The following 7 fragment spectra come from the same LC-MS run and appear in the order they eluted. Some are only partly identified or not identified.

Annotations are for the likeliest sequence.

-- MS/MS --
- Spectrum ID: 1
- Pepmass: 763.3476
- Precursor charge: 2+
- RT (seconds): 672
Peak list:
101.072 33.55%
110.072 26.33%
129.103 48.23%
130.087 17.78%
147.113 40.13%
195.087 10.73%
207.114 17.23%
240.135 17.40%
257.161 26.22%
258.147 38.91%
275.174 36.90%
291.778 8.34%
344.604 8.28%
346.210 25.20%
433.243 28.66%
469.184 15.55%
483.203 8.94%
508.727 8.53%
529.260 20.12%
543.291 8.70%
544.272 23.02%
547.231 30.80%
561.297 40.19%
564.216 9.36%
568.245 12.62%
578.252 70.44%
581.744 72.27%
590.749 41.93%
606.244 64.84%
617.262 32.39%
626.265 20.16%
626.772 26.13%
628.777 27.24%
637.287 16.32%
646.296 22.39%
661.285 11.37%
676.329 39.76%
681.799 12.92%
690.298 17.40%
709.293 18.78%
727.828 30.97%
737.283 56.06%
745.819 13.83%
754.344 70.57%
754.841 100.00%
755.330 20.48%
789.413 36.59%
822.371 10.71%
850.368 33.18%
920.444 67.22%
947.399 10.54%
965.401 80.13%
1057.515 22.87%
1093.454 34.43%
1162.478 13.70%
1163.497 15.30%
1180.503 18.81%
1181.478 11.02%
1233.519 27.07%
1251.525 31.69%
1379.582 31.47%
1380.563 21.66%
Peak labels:
y1 +K 147.11
y2 +Q 275.17
y3 +A 346.21
y4 +S 433.24
y5 +Q 561.30
y6 +D 676.33
y7 +L 789.41
y8 +M 920.44
y9 +H 1057.52
y9^2+ 529.26
y11^2+ +D(-h2o)H 646.30
y12^2+ +Y 727.83
b4 469.18
b5 +H 606.24
b6 +M 737.28
b7 +L 850.37
b8 +D 965.40
b8^2+ 483.20
b9 +Q 1093.45
b9^2+ 547.23
b10^2+ +S 590.75
b11 +A 1251.53
b11^2+ 626.27
b12 +Q 1379.58
b12^2+ 690.30
y1-H2O 129.10
y1-NH3 130.09
y2-H2O 257.16
y2-NH3 258.15
y5-H2O 543.29
y5-NH3 544.27
y11-H2O^2+ 637.29
b10-H2O 1162.48
b10-H2O^2+ 581.74
b11-H2O 1233.52
b11-H2O^2+ 617.26
a2 207.11
a5 578.25
a6 709.29
a7 822.37
precursor-H2O^2+ 754.34
precursor-NH3^2+ 754.84
imm. Q 101.07
imm. H 110.07
b11^2+ 13C 626.77
Matches:
1. AYD(-h2o)HHMLDQSAQK, 90%
Precursor mass error: +1.8 ppm

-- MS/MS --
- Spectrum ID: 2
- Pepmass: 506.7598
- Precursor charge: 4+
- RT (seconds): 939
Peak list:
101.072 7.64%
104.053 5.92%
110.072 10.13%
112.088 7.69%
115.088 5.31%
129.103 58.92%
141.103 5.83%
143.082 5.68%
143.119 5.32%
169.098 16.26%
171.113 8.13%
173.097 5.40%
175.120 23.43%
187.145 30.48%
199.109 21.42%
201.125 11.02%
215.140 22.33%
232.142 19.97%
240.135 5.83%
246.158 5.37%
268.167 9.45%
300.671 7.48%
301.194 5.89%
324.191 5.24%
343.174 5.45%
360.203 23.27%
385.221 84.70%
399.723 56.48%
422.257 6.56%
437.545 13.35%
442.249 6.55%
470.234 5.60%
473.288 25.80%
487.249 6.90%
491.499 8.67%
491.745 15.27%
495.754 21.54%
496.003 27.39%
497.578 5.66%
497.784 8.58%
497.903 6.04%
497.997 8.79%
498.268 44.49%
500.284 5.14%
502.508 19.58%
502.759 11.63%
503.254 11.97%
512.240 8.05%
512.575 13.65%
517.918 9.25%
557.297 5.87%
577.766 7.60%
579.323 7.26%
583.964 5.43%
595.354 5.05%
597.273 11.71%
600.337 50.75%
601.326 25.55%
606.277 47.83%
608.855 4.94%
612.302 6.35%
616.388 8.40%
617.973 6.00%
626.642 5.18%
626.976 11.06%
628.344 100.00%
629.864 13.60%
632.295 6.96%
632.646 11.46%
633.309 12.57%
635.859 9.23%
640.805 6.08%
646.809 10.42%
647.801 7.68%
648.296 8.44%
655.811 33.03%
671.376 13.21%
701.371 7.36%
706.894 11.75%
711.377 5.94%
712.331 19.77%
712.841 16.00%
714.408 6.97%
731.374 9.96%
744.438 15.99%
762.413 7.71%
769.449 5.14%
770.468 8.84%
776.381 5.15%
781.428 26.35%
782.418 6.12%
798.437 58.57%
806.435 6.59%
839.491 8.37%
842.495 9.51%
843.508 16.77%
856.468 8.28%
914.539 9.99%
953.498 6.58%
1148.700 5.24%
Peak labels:
y1 +R 175.12
y2 +A 246.16
y3 +N 360.20
y4 +I 473.29
y5^2+ +K 301.19
y11^2+ 577.77
y12^2+ +G 606.28
y13^2+ +V 655.81
y13^3+ 437.55
y18^3+ 632.65
b5 601.33
b6 +I 714.41
b14^2+ 712.33
b15^2+ +K 776.38
b15^3+ 517.92
y3-NH3 343.17
y12-H2O^2+ 597.27
y13-H2O^2+ 646.81
b2-H2O 240.14
b4-H2O 470.23
precursor-NH3^4+ 502.51
imm. Q 101.07
imm. R-NH3 112.09
precursor-NH3^4+ 13C 502.76
Matches:
1. KEETIIVGGAGSQDKINAR plus a calcium ion in place of two protons (+37.947 Da), site not determined, 90%

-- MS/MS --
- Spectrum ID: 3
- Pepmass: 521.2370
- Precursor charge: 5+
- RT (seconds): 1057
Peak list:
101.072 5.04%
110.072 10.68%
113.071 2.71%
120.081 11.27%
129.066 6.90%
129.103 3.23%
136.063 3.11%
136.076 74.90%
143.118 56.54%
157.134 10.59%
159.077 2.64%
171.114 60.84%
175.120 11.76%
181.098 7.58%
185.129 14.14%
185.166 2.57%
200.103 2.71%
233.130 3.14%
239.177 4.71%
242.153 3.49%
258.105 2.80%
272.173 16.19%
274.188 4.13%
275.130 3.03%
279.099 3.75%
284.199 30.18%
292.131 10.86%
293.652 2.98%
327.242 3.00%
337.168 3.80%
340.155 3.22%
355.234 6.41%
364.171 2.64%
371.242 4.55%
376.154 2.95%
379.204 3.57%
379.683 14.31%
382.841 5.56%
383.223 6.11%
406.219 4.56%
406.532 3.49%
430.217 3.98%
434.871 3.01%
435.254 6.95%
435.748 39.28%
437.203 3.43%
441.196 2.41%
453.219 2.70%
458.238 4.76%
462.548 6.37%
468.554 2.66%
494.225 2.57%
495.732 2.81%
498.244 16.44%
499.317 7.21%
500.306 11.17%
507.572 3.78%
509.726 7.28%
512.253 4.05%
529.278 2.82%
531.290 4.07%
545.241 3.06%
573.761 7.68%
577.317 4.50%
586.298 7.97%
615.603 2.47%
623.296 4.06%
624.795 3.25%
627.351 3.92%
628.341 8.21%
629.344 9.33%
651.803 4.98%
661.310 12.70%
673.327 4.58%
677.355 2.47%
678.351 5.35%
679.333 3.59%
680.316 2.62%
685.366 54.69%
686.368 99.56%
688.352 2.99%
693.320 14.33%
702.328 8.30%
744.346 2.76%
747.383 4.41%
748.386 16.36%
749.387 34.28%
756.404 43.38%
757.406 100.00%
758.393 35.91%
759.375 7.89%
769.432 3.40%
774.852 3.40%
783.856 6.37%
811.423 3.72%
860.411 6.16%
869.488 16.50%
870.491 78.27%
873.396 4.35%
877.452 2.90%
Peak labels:
y1 +R 175.12
y3 +AH 383.22
y4 +D 498.24
y5 +Y 661.31
y6^2+ +P 379.68
y7 +D 873.40
y7^2+ 437.20
b2 +HH 275.13
b3^3+ +M 136.06
b7^2+ 441.20
b8^2+ +H 509.73
b8^3+ 340.16
b9^2+ +A 545.24
b10^2+ +G 573.76
b10^3+ 382.84
b11^2+ +V 623.30
b12^2+ +G 651.80
b12^3+ 434.87
b13^2+ +T 702.33
b13^3+ 468.55
b14^2+ +Y 783.86
b16^3+ +YD 615.60
b13-H2O^2+ 693.32
b14-H2O^2+ 774.85
imm. H 110.07
imm. F 120.08
imm. Y 136.08
Matches:
1. HHMFGRDHAGVGTYYDPYDAHR, 95%
Precursor mass error: +5.0 ppm
Cleavage: one end was not made by the enzyme

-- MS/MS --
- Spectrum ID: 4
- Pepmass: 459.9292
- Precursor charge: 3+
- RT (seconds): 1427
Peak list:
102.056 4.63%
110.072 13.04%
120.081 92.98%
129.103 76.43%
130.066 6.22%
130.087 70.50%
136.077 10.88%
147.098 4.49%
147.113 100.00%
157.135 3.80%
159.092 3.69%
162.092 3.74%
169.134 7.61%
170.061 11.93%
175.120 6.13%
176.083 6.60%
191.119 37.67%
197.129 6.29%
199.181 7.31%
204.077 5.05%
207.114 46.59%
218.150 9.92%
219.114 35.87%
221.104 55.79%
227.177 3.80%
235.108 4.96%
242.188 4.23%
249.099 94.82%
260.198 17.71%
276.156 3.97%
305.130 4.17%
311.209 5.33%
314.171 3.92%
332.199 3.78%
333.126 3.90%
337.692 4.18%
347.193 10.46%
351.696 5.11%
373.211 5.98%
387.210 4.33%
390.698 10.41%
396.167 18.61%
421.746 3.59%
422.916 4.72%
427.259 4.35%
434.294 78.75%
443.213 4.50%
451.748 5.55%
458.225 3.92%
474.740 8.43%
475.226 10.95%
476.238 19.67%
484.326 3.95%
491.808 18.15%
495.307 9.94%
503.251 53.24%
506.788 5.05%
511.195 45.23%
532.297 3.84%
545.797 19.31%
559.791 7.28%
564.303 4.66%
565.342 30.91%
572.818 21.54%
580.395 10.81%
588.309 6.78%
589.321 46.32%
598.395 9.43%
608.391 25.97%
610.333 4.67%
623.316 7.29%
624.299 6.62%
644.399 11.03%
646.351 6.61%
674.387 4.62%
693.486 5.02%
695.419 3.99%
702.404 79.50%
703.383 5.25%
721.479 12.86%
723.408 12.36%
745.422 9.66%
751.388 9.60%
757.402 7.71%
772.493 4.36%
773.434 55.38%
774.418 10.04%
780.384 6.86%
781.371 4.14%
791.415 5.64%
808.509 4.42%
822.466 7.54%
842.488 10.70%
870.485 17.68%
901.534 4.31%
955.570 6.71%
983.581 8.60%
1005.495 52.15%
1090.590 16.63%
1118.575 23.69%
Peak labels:
y1 +K 147.11
y2 +I 260.20
y6 598.40
y8^2+ +LR 434.29
y9^2+ +D 491.81
y10^2+ +F 565.34
y11^3+ +H 422.92
b2 +(pyro)-EH 249.10
b3 +F 396.17
b4 +D 511.20
b6 +LR 780.38
b6^2+ 390.70
b8^2+ +PA 474.74
b9 +G 1005.50
b9^2+ 503.25
b10 +I 1118.58
b10^2+ 559.79
y1-H2O 129.10
y1-NH3 130.09
y2-H2O 242.19
a2 221.10
a10 1090.59
int. II-CO 199.18
int. II 227.18
imm. E 102.06
imm. H 110.07
imm. F 120.08
Matches:
1. (pyro)-EHFDLRPAGIIK, 70%

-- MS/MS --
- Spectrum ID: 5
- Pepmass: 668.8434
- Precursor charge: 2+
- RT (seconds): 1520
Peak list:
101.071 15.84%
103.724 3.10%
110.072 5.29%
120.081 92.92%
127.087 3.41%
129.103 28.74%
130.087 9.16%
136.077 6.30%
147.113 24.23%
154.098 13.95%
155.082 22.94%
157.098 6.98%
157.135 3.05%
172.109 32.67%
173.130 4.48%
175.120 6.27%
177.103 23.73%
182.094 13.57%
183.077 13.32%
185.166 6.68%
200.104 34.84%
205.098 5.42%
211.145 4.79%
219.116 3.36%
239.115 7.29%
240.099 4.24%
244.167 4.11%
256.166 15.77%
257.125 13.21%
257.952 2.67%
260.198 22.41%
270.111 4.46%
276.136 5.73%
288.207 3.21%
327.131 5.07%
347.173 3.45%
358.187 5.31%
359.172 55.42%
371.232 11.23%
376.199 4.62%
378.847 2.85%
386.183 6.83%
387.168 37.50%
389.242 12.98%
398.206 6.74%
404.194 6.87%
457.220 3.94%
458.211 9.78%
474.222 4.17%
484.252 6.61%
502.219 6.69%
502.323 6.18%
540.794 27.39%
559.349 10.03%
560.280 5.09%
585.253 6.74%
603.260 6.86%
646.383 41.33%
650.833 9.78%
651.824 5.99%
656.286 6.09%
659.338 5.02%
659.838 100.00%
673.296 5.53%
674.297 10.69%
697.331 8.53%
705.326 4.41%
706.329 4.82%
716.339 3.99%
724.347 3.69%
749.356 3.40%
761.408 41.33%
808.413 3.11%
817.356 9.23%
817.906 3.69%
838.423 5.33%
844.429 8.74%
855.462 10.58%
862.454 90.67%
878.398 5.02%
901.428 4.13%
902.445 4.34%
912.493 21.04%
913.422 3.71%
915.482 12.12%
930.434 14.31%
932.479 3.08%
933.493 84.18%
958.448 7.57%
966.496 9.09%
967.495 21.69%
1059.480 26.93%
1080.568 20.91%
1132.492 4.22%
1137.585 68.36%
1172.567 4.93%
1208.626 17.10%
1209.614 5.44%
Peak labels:
y1 +K 147.11
y2 +I 260.20
y3 +E 389.24
y4 +I 502.32
y5 +G 559.35
y6 +S 646.38
y7 +D 761.41
y8 +T 862.45
y9 +A 933.49
y10 +F 1080.57
y11 +G 1137.59
y12 +A 1208.63
b2 +QA 200.10
b3 +G 257.13
b4 +F 404.19
y1-H2O 129.10
y1-NH3 130.09
y3-H2O 371.23
y9-H2O 915.48
b2-H2O 182.09
b2-NH3 183.08
b3-H2O 239.12
b3-NH3 240.10
b4-H2O 386.18
b4-NH3 387.17
b5-H2O 457.22
b7-H2O 673.30
b9-H2O 817.36
b10-H2O 930.43
b11-H2O 1059.48
b12-H2O 1172.57
a1 101.07
a2 172.11
a4 376.20
precursor-H2O^2+ 659.84
int. GF-CO 177.10
int. GF 205.10
int. FA 219.12
int. AGF 276.14
int. AGFA 347.17
imm. F 120.08
Matches:
1. QAGFATDSGIEIK, 75%

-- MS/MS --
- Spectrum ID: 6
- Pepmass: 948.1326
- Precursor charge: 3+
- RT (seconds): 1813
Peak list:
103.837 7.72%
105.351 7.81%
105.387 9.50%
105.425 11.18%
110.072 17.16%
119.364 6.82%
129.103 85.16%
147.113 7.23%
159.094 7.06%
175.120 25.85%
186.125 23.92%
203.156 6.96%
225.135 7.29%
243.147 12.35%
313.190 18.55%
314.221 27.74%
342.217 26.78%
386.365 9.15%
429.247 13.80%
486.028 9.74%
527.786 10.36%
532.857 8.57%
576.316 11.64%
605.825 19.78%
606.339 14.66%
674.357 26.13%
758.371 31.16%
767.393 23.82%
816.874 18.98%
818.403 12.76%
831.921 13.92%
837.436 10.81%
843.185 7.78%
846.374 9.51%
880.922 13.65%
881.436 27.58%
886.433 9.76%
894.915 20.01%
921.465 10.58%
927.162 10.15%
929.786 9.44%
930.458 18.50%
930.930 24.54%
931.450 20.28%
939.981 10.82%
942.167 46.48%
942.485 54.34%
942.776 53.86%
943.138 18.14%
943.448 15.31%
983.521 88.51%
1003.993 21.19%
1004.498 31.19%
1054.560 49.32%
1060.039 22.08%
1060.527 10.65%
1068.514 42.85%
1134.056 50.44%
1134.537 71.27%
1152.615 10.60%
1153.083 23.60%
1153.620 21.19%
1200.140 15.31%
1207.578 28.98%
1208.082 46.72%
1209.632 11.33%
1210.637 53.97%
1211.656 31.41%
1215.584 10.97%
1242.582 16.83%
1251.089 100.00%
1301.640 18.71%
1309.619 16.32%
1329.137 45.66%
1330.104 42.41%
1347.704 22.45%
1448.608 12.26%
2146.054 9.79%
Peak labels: no ion series assigned
Matches: not identified

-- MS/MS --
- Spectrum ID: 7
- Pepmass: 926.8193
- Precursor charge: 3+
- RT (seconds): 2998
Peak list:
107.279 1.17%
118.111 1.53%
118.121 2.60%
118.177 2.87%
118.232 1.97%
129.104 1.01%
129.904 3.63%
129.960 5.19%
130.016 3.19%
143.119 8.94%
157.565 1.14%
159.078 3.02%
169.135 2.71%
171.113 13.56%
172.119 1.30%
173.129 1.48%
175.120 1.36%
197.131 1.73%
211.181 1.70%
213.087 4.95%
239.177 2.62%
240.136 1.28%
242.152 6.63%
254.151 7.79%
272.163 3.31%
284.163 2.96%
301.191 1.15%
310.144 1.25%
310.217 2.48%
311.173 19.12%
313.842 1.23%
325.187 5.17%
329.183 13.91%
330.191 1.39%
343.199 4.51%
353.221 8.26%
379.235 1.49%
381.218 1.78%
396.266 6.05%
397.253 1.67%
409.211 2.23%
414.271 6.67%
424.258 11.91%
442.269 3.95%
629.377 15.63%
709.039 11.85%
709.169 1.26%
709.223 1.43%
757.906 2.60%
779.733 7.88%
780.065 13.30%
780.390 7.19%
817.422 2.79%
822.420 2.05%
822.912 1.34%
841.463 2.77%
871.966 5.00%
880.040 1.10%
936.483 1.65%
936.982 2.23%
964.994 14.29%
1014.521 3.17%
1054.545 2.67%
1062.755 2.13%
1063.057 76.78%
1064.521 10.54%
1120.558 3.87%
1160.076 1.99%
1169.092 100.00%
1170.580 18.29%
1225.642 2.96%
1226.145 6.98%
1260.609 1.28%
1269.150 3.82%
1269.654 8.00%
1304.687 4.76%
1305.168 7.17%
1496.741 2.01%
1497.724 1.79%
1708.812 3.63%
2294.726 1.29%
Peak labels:
y1 +R 175.12
y6 629.38
y8 +PN(deam) 841.46
y13^2+ 757.91
y14^2+ +E 822.42
y15^2+ +V 871.97
y16^2+ +E 936.48
y17^2+ +G 964.99
y18^2+ +V 1014.52
y19^2+ +P 1063.06
y20^2+ +D 1120.56
y21^2+ +P 1169.09
y22^2+ +L 1225.64
y23^2+ +S 1269.15
y24^2+ +A 1304.69
b2 +AV 171.11
b3 +A 242.15
b4 +S 329.18
b5 +L 442.27
y19-NH3^2+ 1054.55
y21-H2O^2+ 1160.08
b4-H2O 311.17
b5-H2O 424.26
a2 143.12
a4 301.19
a5 414.27
int. AS 159.08
int. PV-CO 169.14
int. PV 197.13
int. PD 213.09
int. PVG 254.15
int. ASL 272.16
int. PDP 310.14
int. PDPV 409.21
y16^2+ 13C 936.98
y22^2+ 13C 1226.15
y23^2+ 13C 1269.65
Matches:
1. AVASLPDPVGEVESMWLRPN(deam)GLQVGR, 98%
Precursor mass error: +6.8 ppm

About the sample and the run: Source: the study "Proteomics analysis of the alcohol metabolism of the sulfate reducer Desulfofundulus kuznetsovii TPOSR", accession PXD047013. Sample organism: Desulfofundulus sp. TPOSR. Sample conditions: strain: TPOSR (DSM 110707); genome: GCF_011393055.1; material: cells; treatment: lactate (20 mM) as electron donor; time: mid-exponential phase. The peptides result from digestion with trypsin. Fragmentation was carried out by HCD, with Orbitrap Exploris 480 as the instrument.